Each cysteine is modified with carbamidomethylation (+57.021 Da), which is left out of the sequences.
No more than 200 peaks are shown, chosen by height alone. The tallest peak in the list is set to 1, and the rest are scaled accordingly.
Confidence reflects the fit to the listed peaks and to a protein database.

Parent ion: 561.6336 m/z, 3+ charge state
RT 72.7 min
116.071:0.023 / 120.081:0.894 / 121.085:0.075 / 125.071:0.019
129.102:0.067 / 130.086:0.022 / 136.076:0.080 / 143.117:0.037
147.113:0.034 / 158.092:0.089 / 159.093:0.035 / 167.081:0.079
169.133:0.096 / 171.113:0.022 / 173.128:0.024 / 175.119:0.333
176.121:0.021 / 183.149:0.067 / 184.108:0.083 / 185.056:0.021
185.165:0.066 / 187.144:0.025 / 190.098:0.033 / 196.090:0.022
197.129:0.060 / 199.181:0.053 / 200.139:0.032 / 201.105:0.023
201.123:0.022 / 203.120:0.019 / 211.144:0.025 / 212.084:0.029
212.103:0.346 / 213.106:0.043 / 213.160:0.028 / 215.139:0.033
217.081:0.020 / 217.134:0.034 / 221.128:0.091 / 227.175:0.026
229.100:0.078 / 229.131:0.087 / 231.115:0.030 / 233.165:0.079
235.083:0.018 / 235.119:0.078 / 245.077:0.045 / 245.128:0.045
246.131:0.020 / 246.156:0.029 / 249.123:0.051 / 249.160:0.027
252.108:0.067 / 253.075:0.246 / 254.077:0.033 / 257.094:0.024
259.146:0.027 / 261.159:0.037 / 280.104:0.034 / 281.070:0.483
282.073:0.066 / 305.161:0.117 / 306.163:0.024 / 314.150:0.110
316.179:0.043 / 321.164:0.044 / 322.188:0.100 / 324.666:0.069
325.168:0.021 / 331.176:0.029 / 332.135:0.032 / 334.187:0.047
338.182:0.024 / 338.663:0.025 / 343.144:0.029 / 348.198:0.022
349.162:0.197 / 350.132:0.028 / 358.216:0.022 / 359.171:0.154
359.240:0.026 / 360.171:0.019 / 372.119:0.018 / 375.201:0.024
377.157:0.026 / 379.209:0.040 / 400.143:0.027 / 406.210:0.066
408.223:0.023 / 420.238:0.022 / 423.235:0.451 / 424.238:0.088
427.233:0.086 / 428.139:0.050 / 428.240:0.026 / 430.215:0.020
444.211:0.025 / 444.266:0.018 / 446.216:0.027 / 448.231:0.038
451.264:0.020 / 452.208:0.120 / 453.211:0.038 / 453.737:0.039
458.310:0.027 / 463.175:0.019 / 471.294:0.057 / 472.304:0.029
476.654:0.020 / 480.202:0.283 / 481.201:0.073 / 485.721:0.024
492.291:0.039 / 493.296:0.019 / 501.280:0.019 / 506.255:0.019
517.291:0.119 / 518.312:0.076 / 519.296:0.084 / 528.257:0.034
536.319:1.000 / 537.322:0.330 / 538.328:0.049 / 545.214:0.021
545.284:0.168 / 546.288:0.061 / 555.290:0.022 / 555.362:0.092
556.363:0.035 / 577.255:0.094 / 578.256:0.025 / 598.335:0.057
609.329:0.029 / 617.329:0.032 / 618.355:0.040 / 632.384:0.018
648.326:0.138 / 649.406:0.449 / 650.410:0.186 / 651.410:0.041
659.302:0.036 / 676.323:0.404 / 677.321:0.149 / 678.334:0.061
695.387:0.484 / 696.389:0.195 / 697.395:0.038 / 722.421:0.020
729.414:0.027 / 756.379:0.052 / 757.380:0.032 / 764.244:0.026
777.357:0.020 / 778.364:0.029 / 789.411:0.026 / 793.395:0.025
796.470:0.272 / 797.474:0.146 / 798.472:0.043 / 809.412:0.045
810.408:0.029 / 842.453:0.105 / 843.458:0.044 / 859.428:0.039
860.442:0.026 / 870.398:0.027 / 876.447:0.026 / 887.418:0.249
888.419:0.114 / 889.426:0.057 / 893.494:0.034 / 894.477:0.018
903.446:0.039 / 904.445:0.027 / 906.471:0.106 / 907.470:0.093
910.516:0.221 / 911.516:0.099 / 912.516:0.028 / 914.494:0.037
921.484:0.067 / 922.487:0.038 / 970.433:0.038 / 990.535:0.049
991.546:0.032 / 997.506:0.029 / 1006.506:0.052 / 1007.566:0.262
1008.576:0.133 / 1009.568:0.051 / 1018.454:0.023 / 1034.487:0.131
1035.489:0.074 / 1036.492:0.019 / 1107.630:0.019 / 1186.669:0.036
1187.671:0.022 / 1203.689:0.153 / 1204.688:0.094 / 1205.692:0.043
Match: MPNHPVPNFLLTFR, confident
PTMs: none
Mass error: +1.6 ppm
Share of listed intensity explained: 65%
Bonds covered: 12 of 13
Source protein: CUB domain-containing protein (JEQ12_011725, A0A836CSK9)
Neutral mass: 1681.879 Da
Interpreted peaks: 120.081 -> F immonium, 121.085 -> F immonium 13C, 158.092 -> y(1)-NH3, 169.133 -> int. PV-CO, 175.119 -> y(1), 176.121 -> y(1) 13C, 184.108 -> int. PN-CO, 187.144 -> int. LT-CO, 197.129 -> int. PV, 199.181 -> int. LL-CO, 201.105 -> a(2), 212.103 -> int. PN, 213.106 -> int. PN 13C, 215.139 -> int. LT, 221.128 -> int. TF-CO, 227.175 -> int. LL, 229.100 -> b(2), 233.165 -> int. FL-CO, 235.119 -> int. HP, 249.123 -> int. TF, 252.108 -> int. NH, 261.159 -> int. FL, 305.161 -> y(2)-NH3, 306.163 -> y(2)-NH3 13C, 322.188 -> y(2), 334.187 -> int. HPV, 338.663 -> b(6)^2, 343.144 -> b(3), 349.162 -> int. PNH, 359.171 -> int. PNF, 360.171 -> int. PNF 13C, 375.201 -> int. NFL, 406.210 -> y(3)-NH3, 408.223 -> int. PVPN, 423.235 -> y(3), 424.238 -> y(3) 13C, 444.211 -> b(8)^2, 446.216 -> int. PNHP, 448.231 -> int. NHPV, 452.208 -> a(4), 453.211 -> a(4) 13C, 463.175 -> b(4)-NH3, 480.202 -> b(4), 481.201 -> b(4) 13C, 518.312 -> y(4)-H2O, 519.296 -> y(4)-NH3, 536.319 -> y(4), 537.322 -> y(4) 13C, 538.328 -> y(4) 13C2, 545.284 -> int. PNHPV, 546.288 -> int. PNHPV 13C, 555.290 -> int. PVPNF, 577.255 -> b(5), 578.256 -> b(5) 13C, 648.326 -> a(6), 649.406 -> y(5), 650.410 -> y(5) 13C, 651.410 -> y(5) 13C2, 659.302 -> b(6)-NH3, 676.323 -> b(6), 677.321 -> b(6) 13C, 796.470 -> y(6), 797.474 -> y(6) 13C, 798.472 -> y(6) 13C2, 859.428 -> a(8), 870.398 -> b(8)-NH3, 887.418 -> b(8), 888.419 -> b(8) 13C, 889.426 -> b(8) 13C2, 893.494 -> y(7)-NH3, 910.516 -> y(7), 911.516 -> y(7) 13C, 912.516 -> y(7) 13C2, 990.535 -> y(8)-NH3, 991.546 -> y(8)-NH3 13C, 1007.566 -> y(8), 1008.576 -> y(8) 13C, 1034.487 -> b(9), 1035.489 -> b(9) 13C, 1036.492 -> b(9) 13C2, 1186.669 -> y(10)-NH3, 1187.671 -> y(10)-NH3 13C, 1203.689 -> y(10), 1204.688 -> y(10) 13C, 1205.692 -> y(10) 13C2

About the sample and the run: The sample was prepared from Ovis aries. Label-free shotgun proteomics of sperm from tropically adapted hair rams classified as high or low semen freezability based on the loss of post-thaw motility. Each ram contributed two pooled sperm samples, from odd- and even-numbered collection days, each run in technical duplicate. The aim was to find proteins linked to sperm cryotolerance. Proteins were proteolysed with trypsin. For these measurements the instrument was Q Exactive Plus.